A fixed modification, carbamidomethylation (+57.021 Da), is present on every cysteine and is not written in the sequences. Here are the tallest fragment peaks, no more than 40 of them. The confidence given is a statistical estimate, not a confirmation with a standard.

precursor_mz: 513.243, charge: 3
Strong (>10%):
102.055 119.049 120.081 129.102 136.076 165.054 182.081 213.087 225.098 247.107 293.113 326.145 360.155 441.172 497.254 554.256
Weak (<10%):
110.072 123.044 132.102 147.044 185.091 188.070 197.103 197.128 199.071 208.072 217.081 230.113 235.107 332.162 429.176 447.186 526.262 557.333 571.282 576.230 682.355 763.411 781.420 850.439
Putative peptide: SHTDIKVPDFSEY 99%
Chemical formula: C69H100N16O24
Theoretical neutral mass: 1536.7096 Da
Share of listed intensity explained: 74%
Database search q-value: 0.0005
Neutral mass: 1536.707 Da
Ion assignments:
immonium E	102.055
immonium H	110.072
immonium F	120.081
immonium Y	136.076
y1	182.081
internal-PD-28	185.091
a2	197.103
internal-VP	197.128
internal-TD-18	199.071
internal-PD	213.087
internal-TD	217.081
b2	225.098
internal-FS	235.107
y2-18	293.113
b3	326.145
internal-PDF	360.155
b4	441.172
internal-PDFS	447.186
b9^2	497.254
a5	526.262
b5	554.256
internal-PDFSE	576.230
b6	682.355
b7-18	763.411
b7	781.420

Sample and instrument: The sample analysed here came from Homo sapiens. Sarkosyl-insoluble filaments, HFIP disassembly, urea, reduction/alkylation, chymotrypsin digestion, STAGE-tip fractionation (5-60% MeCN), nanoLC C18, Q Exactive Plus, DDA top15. Sample details: material: prefrontal cortex, sarkosyl-insoluble filament extract; clinical group: FTLD-TDP type C; extract: sarkosyl-insoluble, chymotrypsin digest; fraction: 2. Protease for the digest: chymotrypsin. The instrument was Q Exactive Plus, and the fragmentation method was HCD.